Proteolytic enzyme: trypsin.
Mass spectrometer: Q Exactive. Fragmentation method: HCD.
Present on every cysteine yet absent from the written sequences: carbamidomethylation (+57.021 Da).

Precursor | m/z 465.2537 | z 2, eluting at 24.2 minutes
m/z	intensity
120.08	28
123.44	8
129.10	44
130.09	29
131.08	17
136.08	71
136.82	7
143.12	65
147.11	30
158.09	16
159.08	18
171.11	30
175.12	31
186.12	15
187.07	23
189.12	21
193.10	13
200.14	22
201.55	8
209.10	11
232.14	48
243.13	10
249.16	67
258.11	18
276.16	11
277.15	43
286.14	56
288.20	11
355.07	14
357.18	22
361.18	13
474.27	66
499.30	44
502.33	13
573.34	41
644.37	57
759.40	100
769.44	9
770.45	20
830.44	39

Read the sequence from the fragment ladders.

The neutral mass calculated from the precursor m/z 465.2537 and charge 2+ is 928.493 Da.

Starting from water plus a proton (19.018), the y series reads from the C-terminus:
y1 175.12: +156.10 = R
y2 232.14: +57.02 = G
y3 361.18: +129.04 = E
y4 474.27: +113.09 = L/I
y5 573.34: +99.07 = V
y6 644.37: +71.03 = A
y7 759.40: +115.03 = D
y8 830.44: +71.04 = A
Intact peptide (MH+) less the final y ion: 99.06 = V

b series, read from the N-terminus, starting from a proton (1.007):
b2 171.11: +170.10 = a gap that fits A + V, or G + L/I (order open)
b3 286.14: +115.03 = D
b4 357.18: +71.04 = A

The peptide VADAVIEGR is the match, with a theoretical mass of 928.498 Da. The mass differences alone cannot distinguish L from I.

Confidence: probable, 90%
Fragment ions: 143.12 is a2, 158.09 is y1-NH3, 159.08 is internal-AD-CO, 171.11 is b2, 175.12 is y1, 187.07 is internal-AD, 232.14 is y2, 243.13 is internal-IE, 258.11 is internal-ADA, 286.14 is b3, 357.18 is b4, 361.18 is y3, 474.27 is y4, 573.34 is y5, 644.37 is y6, 759.40 is y7, 830.44 is y8